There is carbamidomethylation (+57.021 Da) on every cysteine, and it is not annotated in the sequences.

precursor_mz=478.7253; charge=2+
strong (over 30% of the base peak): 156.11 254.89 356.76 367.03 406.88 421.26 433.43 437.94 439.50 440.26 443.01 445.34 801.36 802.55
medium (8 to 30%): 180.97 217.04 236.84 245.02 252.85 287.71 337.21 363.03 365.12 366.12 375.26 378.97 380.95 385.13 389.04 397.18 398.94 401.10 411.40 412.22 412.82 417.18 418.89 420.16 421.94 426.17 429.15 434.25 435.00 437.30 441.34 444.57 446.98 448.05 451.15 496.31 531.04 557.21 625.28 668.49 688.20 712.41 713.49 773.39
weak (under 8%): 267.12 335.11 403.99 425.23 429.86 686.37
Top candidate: DESERAIH (99%)
Modifications: none; Intensity explained: 28%; Bond coverage: 5 of 7; Source protein: Probable T-complex protein 1 subunit beta (cct2, Q10147); Residues: 380-387; Neutral mass: 955.436 Da
Annotation: 156.11 y(1), 217.04 a(2), 245.02 b(2), 356.76 y(6)^2, 421.26 y(7)^2, 496.31 y(4), 625.28 y(5), 712.41 y(6), 713.49 y(6) isotope, 801.36 b(7), 802.55 b(7) isotope

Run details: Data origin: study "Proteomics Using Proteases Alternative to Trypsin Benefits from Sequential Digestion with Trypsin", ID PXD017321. Organism(s): Schizosaccharomyces pombe OY26. Instrument = LTQ Orbitrap Elite; fragmentation = CID. Fragment m/z values are accurate only to about 0.5.